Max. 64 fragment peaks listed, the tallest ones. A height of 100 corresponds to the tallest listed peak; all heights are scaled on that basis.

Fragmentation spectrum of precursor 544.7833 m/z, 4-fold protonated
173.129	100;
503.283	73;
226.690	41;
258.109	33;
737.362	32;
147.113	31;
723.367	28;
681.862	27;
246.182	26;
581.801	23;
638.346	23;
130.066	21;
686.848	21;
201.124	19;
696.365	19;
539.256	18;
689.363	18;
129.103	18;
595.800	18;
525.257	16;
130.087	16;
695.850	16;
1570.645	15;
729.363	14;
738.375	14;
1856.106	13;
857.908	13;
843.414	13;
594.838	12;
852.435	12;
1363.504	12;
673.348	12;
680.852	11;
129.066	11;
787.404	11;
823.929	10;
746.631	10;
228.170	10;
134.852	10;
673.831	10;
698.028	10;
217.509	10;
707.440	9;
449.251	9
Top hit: SLQELFLAHILSPWGAEVK and a calcium ion in place of two protons (+37.947 Da), position not fixed by the fragments, uncertain
Fragment ions:
129.103  y1-H2O
130.087  y1-NH3
147.113  y1
173.129  a2
201.124  b2
228.170  y2-H2O
246.182  y2
258.109  internal GAE
503.283  y5
539.256  b9++
595.800  b10++
686.848  b12-H2O++
689.363  y6

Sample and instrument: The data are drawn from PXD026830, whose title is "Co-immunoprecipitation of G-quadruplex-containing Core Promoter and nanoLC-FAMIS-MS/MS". This one is from Homo sapiens. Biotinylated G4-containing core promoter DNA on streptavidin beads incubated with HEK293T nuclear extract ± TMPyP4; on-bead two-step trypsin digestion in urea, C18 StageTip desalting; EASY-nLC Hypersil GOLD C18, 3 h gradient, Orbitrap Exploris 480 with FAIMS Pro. Sample details: strain: HEK293T; material: nuclear extract; extract: pull-down with biotinylated G4-containing core promoter DNA; treatment: TMPyP4; dose: 20 µM. Digestion protease: trypsin. The spectra come from Orbitrap Exploris 480, and fragmentation was by HCD.